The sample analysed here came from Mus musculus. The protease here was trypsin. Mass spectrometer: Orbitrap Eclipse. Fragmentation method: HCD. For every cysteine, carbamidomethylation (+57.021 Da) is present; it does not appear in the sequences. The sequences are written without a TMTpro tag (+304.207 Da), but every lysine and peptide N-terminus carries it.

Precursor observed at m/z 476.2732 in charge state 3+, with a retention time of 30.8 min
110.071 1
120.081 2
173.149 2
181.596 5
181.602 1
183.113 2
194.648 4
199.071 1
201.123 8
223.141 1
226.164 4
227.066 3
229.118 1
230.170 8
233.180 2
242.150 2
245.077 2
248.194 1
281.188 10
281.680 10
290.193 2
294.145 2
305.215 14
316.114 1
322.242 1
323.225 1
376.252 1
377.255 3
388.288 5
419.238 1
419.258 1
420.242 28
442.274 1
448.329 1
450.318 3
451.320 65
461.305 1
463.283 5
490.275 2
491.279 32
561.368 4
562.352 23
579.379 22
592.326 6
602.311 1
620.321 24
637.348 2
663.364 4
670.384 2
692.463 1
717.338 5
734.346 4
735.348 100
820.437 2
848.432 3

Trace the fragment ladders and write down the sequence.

The precursor at m/z 476.2732 with charge 3+ has a neutral mass of 1425.798 Da.

y ladder as read from the C-terminus, with water plus a proton (19.018) as the base:
y1 451.320: +432.302 = K(+304.21)
y2 579.379: +128.059 = Q
y3 692.463: +113.084 = L/I
Spacing between the final y ion and MH+: 734.34 = a gap, left open

With a proton (1.007) as the starting point, the b ladder from the N-terminus reads:
b1 420.242: +419.235 = D with the terminal +304.21
b2 491.279: +71.037 = A
b3 620.321: +129.042 = E
b4 735.348: +115.027 = D
b5 848.432: +113.084 = L/I
Interval from the last b ion to the full peptide (MH+ less H2O): 560.36 = possibly K(+304.21) + Q (order not shown)

This spectrum was matched to DAEDLQK, which has a computed mass of 1425.796 Da. These steps cannot tell L from I.

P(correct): 0.99
Interpreted peaks:
201.123	int. DL-CO
226.164	y1 2+
227.066	int. ED-H2O
229.118	int. DL
242.150	int. LQ
245.077	int. ED
281.680	y2-NH3 2+
290.193	y2 2+
305.215	whole tag
316.114	int. AED
420.242	b1
451.320	y1
463.283	a2
491.279	b2
561.368	y2-H2O
562.352	y2-NH3
579.379	y2
592.326	a3
602.311	b3-H2O
620.321	b3
692.463	y3
717.338	b4-H2O
735.348	b4
820.437	a5
848.432	b5